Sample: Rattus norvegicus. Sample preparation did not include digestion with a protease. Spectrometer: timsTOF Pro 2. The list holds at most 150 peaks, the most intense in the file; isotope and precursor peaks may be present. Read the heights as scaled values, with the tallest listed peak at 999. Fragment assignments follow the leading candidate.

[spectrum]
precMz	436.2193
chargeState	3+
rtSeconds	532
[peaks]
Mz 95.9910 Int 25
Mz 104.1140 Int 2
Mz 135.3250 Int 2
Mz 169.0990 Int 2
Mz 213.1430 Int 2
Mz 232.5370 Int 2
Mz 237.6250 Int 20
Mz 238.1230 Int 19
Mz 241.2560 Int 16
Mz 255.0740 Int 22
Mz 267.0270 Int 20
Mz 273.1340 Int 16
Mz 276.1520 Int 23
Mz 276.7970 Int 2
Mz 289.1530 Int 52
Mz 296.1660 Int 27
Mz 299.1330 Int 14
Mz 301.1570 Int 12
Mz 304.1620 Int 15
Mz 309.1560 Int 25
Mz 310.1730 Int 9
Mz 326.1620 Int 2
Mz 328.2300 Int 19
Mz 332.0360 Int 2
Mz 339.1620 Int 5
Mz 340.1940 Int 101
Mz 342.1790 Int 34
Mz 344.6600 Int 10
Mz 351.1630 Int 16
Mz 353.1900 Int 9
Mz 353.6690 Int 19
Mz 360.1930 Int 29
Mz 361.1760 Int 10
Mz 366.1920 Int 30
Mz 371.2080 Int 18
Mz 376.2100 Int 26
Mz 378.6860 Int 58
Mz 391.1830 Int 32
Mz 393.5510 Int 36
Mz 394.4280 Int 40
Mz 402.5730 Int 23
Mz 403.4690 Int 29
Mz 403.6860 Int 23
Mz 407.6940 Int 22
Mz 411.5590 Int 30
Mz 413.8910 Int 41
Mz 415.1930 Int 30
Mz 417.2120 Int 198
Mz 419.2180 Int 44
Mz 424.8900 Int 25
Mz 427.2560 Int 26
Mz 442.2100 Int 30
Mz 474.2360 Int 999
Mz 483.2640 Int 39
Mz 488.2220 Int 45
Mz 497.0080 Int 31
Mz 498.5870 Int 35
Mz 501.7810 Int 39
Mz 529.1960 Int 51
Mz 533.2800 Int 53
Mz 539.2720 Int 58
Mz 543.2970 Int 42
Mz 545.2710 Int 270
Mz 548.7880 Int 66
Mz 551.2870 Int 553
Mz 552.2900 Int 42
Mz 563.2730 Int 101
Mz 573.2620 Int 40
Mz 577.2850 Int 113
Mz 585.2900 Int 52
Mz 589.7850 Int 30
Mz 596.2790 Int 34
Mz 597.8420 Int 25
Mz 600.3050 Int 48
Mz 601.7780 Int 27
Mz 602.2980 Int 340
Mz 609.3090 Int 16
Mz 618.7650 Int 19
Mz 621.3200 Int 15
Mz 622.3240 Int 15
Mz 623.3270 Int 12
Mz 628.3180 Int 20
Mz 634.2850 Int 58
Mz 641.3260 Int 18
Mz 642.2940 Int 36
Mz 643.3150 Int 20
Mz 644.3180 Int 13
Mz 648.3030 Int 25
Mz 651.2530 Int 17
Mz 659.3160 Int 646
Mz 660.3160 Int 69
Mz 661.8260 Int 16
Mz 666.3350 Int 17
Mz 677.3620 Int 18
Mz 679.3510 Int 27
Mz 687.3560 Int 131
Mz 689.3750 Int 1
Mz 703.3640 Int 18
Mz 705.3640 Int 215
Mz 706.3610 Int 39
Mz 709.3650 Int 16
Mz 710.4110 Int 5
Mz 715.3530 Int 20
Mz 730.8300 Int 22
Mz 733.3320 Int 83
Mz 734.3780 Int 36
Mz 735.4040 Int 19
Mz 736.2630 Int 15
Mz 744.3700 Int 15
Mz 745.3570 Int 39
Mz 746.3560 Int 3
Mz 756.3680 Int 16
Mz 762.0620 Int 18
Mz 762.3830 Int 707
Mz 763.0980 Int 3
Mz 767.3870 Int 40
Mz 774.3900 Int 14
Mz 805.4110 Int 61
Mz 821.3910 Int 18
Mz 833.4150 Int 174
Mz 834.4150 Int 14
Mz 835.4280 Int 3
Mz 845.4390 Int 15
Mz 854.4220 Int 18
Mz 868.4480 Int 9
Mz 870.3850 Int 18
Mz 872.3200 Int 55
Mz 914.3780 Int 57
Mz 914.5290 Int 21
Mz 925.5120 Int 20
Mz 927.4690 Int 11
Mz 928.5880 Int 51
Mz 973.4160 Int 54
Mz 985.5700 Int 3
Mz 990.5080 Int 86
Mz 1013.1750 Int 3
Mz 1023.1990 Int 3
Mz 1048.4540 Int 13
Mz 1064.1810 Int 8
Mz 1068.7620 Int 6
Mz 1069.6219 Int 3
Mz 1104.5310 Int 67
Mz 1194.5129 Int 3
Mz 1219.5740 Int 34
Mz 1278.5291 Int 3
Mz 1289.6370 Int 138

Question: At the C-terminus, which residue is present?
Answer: Glycine, G.

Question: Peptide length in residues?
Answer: It contains 17 residues.

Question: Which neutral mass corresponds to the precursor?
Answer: Multiplying (m/z − 1.00728) by 3 gives a neutral mass of 1305.636 Da.

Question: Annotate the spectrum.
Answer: 289.1530 y3 +RGG, 360.1930 y4 +A, 417.2120 y5 +G, 474.2360 y6 +G, 237.6250 y6++, 545.2710 y7 +A, 273.1340 y7++, 602.2980 y8 +G, 659.3160 y9 +G, 756.3680 y10 +P, 378.6860 y10++, 870.3850 y12 +GG, 589.7850 y16++, 340.1940 b4, 551.2870 b7 +PGG, 276.1520 b7++, 705.3640 b9 +PG, 353.1900 b9++, 762.3830 b10 +G, 833.4150 b11 +A, 342.1790 y4-H2O, 642.2940 y9-NH3, 1104.5310 y15-NH3, 169.0990 b2-NH3, 533.2800 b7-H2O, 687.3560 b9-H2O, 344.6600 b9-NH3++, 744.3700 b10-H2O, 745.3570 b10-NH3, 677.3620 a9, 734.3780 a10, 805.4110 a11, 309.1560 internal GPGP, 552.2900 b7 M+1, 660.3160 y9 M+1, 706.3610 b9 M+1, 746.3560 b10-NH3 M+1, 834.4150 b11 M+1, 835.4280 b11 M+2

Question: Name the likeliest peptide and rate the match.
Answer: KGPGPGGPGGAGGARGG (99%)

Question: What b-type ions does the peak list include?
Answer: b4, b7, b9, b10 and b11.

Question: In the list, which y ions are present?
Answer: y3, y4, y5, y6, y7, y8, y9, y10, y12 and y16.

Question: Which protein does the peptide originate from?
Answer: Neurogranin (Nrgn, Q04940), residues 54 to 70.

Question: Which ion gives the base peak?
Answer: The peak at m/z 474.2360 belongs to y6, i.e. the last 6 residues (GGARGG), charge 1+.